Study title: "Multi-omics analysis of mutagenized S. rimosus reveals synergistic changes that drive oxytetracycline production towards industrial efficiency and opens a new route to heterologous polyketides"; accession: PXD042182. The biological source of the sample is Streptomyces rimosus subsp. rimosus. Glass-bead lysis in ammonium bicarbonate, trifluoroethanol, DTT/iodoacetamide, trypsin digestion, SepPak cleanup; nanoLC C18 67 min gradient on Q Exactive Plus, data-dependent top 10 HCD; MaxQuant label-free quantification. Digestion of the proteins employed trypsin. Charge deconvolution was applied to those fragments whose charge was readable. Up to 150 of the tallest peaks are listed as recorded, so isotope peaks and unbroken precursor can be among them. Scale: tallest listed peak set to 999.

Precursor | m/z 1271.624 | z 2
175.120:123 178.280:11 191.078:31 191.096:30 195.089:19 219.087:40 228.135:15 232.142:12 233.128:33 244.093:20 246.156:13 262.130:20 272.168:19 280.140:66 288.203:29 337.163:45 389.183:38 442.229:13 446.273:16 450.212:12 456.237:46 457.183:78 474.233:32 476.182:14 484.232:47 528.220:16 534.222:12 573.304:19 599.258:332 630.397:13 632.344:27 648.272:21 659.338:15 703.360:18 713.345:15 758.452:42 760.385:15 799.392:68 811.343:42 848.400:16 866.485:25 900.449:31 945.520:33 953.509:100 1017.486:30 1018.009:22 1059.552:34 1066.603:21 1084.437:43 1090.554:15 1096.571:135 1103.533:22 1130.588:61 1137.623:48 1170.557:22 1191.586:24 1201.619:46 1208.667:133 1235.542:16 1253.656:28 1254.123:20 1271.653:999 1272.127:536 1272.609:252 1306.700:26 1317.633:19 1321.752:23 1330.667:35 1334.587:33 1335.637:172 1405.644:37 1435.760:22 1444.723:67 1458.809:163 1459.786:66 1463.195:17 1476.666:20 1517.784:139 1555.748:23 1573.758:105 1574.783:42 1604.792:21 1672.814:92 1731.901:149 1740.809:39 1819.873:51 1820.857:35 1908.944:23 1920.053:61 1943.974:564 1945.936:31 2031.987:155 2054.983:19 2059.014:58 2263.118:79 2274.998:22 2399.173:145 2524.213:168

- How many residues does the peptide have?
  Length: 25 residues.

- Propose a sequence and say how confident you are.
  AAHGFDPDSADHLAALSSGLYSLAR - almost certain

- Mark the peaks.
  y1: 175.120
internal-HG: 195.089
y2: 246.156
b3-H2O: 262.130
b3: 280.140
b4: 337.163
y4: 446.273
a5: 456.237
internal-HGFD: 457.183
b5: 484.232
b6: 599.258
b8: 811.343
y8: 866.485
y9: 953.509
y10: 1066.603
b11: 1084.437
y21 2+: 1103.533
y11: 1137.623
y23-H2O 2+: 1191.586
y12: 1208.667
y13: 1321.752
b13: 1334.587
y14: 1458.809
b15: 1476.666
y17: 1731.901
y19: 1943.974
y20: 2059.014
y22: 2263.118

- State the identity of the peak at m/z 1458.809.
  That's y14 at m/z 1458.809, in other words the last 14 residues (HLAALSSGLYSLAR), charge 1+.

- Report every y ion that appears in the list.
  y1, y2, y4, y8, y9, y10, y11, y12, y13, y14, y17, y19, y20, y21 and y22.

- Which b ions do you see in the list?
  b3, b4, b5, b6, b8, b11, b13 and b15.